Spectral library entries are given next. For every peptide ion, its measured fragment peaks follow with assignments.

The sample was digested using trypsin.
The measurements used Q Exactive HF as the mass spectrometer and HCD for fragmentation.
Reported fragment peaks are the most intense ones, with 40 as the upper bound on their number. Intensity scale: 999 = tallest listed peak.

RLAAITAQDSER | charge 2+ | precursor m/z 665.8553
110.071	139	?
112.087	251	Imm-R-NH3
115.086	109	?
116.070	78	?
127.086	75	?
129.102	165	?
130.086	94	?
140.081	85	?
147.112	106	?
157.108	276	y1-H2O
158.092	176	y1-NH3
175.118	999	y1
183.148	97	?
217.082	89	internal SE
225.170	304	?
235.081	77	?
252.109	94	?
253.165	104	b2-NH3
374.166	76	y3-NH3
391.192	989	y3
395.238	85	b4-NH3
525.348	147	b5
626.396	107	b6
643.844	120	?
656.851	157	prec-H2O²⁺
657.342	955	prec-NH3²⁺
697.433	102	b7
705.310	73	y6
806.362	136	y7
825.493	105	b8
868.536	75	?
919.444	80	y8
923.492	122	b9-NH3
940.516	603	b9
990.480	93	y9
1061.517	216	y10
1128.592	116	a11
1156.590	156	b11
1174.602	231	y11
1271.649	85	?
How sure: 99%

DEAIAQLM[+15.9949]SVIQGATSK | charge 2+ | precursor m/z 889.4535
101.071	219	Imm-Q
110.071	249	?
120.081	421	?
129.102	450	y1-H2O
130.065	137	?
130.086	146	y1-NH3
136.075	380	?
143.118	152	?
147.112	282	y1
157.133	169	?
159.091	323	?
167.081	173	?
175.119	190	?
183.076	203	?
185.092	165	?
185.127	174	?
193.096	248	?
200.102	466	?
201.123	169	?
204.134	335	?
217.081	169	a2
229.117	165	?
245.076	759	b2
262.085	194	?
266.149	178	?
284.159	205	?
306.180	184	?
316.113	999	b3
335.193	140	y3
429.195	201	b4
463.251	223	y5
591.311	157	y6
704.396	227	y7
849.454	266	?
899.495	276	?
1037.528	235	y10
1137.596	143	?
1150.611	159	y11
1349.700	181	y13
1697.912	155	?
How sure: 99%

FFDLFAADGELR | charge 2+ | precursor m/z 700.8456
120.081	999	Imm-F
129.102	584	?
130.086	34	?
136.075	80	?
143.117	49	?
147.112	70	?
157.133	43	?
175.118	127	y1
183.149	170	?
201.123	74	internal DL-CO
211.143	129	?
226.154	47	?
229.117	47	internal DL
233.164	37	internal LF-CO
254.149	48	?
260.197	38	?
261.159	44	internal LF
263.102	38	internal FD
267.148	345	a2
288.202	124	y2
295.143	132	b2
358.211	58	?
367.233	33	?
376.185	79	internal FDL
410.169	332	b3
474.265	222	y4
545.324	48	?
589.291	62	y5
621.871	40	?
658.413	38	?
660.328	138	y6
731.365	274	y7
786.469	55	?
878.433	292	y8
885.540	74	?
991.512	102	y9
1032.604	95	?
1106.545	160	y10
1145.693	46	?
1242.741	69	?
How sure: 99%